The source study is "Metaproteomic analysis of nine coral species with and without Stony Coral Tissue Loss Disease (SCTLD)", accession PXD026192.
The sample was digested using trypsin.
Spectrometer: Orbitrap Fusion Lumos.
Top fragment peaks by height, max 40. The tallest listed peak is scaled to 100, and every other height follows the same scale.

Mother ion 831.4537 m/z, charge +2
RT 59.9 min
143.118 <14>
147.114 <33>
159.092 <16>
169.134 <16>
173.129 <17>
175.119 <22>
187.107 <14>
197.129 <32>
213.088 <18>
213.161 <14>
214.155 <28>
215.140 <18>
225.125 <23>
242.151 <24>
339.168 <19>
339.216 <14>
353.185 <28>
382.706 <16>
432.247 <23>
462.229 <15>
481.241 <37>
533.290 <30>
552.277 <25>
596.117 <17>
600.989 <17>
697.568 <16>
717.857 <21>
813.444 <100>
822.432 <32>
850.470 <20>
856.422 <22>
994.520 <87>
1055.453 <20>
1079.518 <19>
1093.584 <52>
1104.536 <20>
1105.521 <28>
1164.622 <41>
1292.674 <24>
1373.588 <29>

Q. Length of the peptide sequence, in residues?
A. 16 amino acid residues.

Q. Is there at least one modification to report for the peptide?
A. Nope.

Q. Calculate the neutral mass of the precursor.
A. Computed: 1660.893 Da. Method: (m/z − 1.00728) × 2.

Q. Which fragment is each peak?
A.
ion	m/z
y1 +K	147.114
y4 +GLD	432.247
y5 +T	533.290
y8 +FGL	850.470
y10 +GS	994.520
y11 +V	1093.584
y12 +A	1164.622
y13 +Q	1292.674
b2 +QL	242.151
b2-NH3	225.125
b3-NH3	353.185
b4-NH3	481.241
b5-NH3	552.277
a2	214.155
parent-H2O 2+	822.432
int(LT-H2O)	197.129
int(LT)	215.140

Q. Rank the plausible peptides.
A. QLQQAVGSFGLTGLDK (near certain)

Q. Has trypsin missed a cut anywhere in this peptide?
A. No missed sites.